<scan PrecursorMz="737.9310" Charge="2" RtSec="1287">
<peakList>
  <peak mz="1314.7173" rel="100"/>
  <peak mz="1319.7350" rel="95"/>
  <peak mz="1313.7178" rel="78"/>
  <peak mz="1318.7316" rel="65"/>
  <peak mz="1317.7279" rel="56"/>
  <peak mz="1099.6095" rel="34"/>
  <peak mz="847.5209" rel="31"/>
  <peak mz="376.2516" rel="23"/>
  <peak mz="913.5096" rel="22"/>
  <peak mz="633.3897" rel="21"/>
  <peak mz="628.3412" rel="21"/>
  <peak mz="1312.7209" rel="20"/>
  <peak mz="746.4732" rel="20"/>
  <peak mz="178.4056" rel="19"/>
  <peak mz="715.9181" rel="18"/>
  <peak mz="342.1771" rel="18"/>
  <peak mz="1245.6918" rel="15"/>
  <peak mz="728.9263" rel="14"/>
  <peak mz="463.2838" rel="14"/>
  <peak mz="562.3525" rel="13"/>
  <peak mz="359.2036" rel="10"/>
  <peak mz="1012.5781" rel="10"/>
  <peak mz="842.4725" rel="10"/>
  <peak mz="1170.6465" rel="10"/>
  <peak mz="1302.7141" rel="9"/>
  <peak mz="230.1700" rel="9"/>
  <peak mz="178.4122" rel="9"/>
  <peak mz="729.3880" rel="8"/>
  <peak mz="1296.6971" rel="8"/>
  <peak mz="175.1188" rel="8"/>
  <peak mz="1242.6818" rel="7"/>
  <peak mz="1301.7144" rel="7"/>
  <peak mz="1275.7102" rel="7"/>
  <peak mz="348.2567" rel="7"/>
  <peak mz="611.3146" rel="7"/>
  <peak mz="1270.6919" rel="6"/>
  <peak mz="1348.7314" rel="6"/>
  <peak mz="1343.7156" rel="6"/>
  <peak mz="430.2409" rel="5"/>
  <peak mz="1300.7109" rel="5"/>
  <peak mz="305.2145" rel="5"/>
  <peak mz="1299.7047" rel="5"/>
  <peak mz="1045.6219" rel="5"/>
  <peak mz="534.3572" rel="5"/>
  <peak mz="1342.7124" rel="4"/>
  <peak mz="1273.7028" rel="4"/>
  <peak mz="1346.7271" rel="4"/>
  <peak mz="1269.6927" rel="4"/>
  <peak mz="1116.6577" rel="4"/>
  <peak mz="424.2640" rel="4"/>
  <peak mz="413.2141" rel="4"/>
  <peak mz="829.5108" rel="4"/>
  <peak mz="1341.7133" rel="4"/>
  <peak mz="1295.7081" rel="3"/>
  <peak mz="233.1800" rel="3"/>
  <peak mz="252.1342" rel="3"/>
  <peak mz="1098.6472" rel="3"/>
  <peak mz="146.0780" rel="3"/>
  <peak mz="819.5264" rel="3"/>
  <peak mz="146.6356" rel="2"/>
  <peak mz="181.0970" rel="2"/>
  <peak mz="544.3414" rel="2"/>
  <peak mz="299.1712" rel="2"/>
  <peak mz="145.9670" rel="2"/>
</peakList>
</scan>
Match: (tmtpro)-ASVALTPTAPSR (prob. 0.99)
PTMs: a TMTpro tag on the N-terminus
Formula: C58[13C]7H112N16[15N]2O20
Error: -0.1 ppm
Intensity explained: 35%
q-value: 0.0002
Precursor neutral mass: 1473.847 Da
Order not fixed by the main ion series: P7-T8, P10-S11
Peaks accounted for:
y1 +R: 175.1188
y3 +PS: 359.2036
y4 +A: 430.2409
y6 +PT: 628.3412
y7 +T: 729.3880
y8 +L: 842.4725
y9 +A: 913.5096
y10 +V: 1012.5781
y11 +S: 1099.6095
b1 +(tmtpro)-A: 376.2516
b2 +S: 463.2838
b3 +V: 562.3525
b4 +A: 633.3897
b5 +L: 746.4732
b6 +T: 847.5209
b8 +PT: 1045.6219
b9 +A: 1116.6577
y3-NH3: 342.1771
y4-NH3: 413.2141
y6-NH3: 611.3146
b3-H2O: 544.3414
b6-H2O: 829.5108
b9-H2O: 1098.6472
a1: 348.2567
a3: 534.3572
a6: 819.5264
prec-H2O^2: 728.9263
intact tag: 305.2145

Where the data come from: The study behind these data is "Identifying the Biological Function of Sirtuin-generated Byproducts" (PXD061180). This sample is of Homo sapiens origin. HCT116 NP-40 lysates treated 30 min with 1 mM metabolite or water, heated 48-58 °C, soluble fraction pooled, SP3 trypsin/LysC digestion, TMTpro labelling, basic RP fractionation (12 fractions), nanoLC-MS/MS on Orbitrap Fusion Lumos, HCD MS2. The digesting enzyme was trypsin. Data were collected with HCD fragmentation on Orbitrap Fusion Lumos.